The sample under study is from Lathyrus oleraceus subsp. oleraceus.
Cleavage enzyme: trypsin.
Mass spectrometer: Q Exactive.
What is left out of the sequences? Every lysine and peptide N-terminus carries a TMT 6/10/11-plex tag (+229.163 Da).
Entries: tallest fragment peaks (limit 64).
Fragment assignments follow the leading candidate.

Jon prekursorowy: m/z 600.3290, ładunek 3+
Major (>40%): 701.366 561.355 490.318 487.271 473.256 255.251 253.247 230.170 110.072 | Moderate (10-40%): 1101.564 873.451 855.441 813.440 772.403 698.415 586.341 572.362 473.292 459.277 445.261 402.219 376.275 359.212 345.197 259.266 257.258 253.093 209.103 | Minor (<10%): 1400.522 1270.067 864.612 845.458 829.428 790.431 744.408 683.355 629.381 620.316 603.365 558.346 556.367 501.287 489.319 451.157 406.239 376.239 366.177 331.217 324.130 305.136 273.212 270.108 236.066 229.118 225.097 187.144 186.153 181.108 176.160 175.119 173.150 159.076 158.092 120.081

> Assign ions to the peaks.
mz,ion
701.37,b5
110.07,H immonium
561.36,y3
230.17,tag ion
473.26,b3
490.32,y2
772.40,b6
698.42,y4
1101.56,b9
376.28,y1
586.34,b4
873.45,b7
402.22,b2
855.44,b7-18
345.20,b1
445.26,a3
253.09,internal DH
473.29,y2-17
209.10,internal HA
813.44,y5
225.10,internal DH-28
845.46,a7
558.35,a4
181.11,internal HA-28
229.12,internal ID
744.41,a6
366.18,internal LDH
324.13,internal DHA
683.36,b5-18

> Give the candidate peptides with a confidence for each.
DGAIDATLDHANK (99%)